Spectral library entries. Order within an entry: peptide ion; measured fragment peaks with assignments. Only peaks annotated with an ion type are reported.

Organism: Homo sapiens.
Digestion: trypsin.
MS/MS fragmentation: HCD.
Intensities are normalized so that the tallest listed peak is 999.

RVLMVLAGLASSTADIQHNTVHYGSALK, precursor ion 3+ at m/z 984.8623
110.07 188 Imm-H
129.10 51 y1-H2O
130.09 28 y1-NH3
147.11 49 y1
252.11 33 int HN
260.19 56 y2
329.18 36 int GLAS
418.26 47 y4
420.76 60 b8^2
452.22 33 int HNTV
475.29 319 y5
477.30 233 b9^2
493.25 38 int IQHN
500.30 31 b4
512.82 233 b10^2
556.34 54 b11^2
599.37 136 b5
605.30 49 y11-NH3^2
613.82 258 y11^2
638.35 290 y6
668.84 59 y12-H2O^2
669.34 144 y12-NH3^2
676.89 39 b14-H2O^2
677.85 58 y12^2
712.45 190 b6
734.39 234 y13^2
734.88 235 b15-NH3^2
743.41 70 b15^2
775.41 340 y7
783.49 188 b7
791.90 49 y14^2
827.41 40 y15^2
827.91 46 y15^2 M+1
840.52 378 b8
874.47 63 y8
932.51 140 b18^2
953.61 246 b9
964.97 43 y18^2
975.52 300 y9
978.87 370 p-H2O^3
979.19 999 p-NH3^3
989.54 215 b19^2
1024.64 219 b10
1031.05 58 b20-H2O^2
1040.05 179 b20^2
1080.57 71 b21-H2O^2
1081.08 165 b21-NH3^2
1089.58 514 y10
1111.65 56 b11
1158.13 111 b22^2
1158.62 295 b22^2 M+1
1226.64 307 y11
1239.65 69 b23^2
1303.16 56 b25-NH3^2
1354.70 49 y12
1370.77 44 b14
1485.81 369 b15
1582.79 50 y14
1598.90 45 b16
1726.95 119 b17
Posterior probability: 99%

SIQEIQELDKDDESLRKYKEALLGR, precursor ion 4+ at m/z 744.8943
101.07 146 Imm-Q
102.06 38 Imm-E
136.08 133 Imm-Y
173.13 999 a2
175.12 61 y1
201.12 268 b2
329.18 53 b3
345.23 22 y3
353.18 20 int IQE-H2O
371.19 85 int IQE
458.22 64 b4
529.35 43 y5
641.02 35 y16^3
658.38 20 y6
679.37 40 y17^3
717.06 38 y18^3
717.40 56 y18^3 M+1
781.95 103 y13^2
802.77 65 y20^3
839.47 48 y14^2
840.45 134 y21^3
883.46 221 y22^3
896.98 53 y15^2
926.15 333 y23^3
961.03 68 y16^2
1018.55 68 y17^2
1075.08 64 y18^2
1139.60 55 y19^2
1195.11 52 y20-NH3^2
1203.64 55 y20^2
1260.16 18 b21^2
Posterior probability: 99%

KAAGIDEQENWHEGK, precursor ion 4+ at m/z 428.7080
101.07 127 Imm-Q
102.06 477 Imm-E
110.07 374 Imm-H
129.07 148 int AG
129.10 959 y1-H2O
130.09 274 y1-NH3
143.12 144 int GI-CO
147.11 437 y1
159.09 241 Imm-W
171.11 80 int GI
186.12 98 y2-H2O
187.07 86 int EG
200.14 76 b2
201.12 140 int ID-CO
204.13 484 y2
217.08 356 int DE-CO
226.08 89 int EN-H2O
229.12 82 int ID
244.09 87 int EN
245.08 327 int DE
267.11 96 int HE
271.18 91 b3
300.20 86 a4
311.17 93 b4-NH3
313.19 89 int AAGI
315.17 220 y3-H2O
328.20 999 b4
328.66 75 y5^2
333.18 269 y3
385.68 99 y6^2
413.29 248 a5
441.20 273 y7-H2O^2
441.28 553 b5
450.20 135 y7^2
452.22 84 y4-H2O
470.24 372 y4
505.23 272 y8-H2O^2
505.72 539 y8-NH3^2
514.23 109 y8^2
556.31 400 b6
569.75 222 y9-H2O^2
578.76 79 y9^2
627.75 81 y10-NH3^2
636.26 140 y10^2
656.31 171 y5
685.36 97 b7
770.36 212 y6
899.40 159 y7
Posterior probability: 99%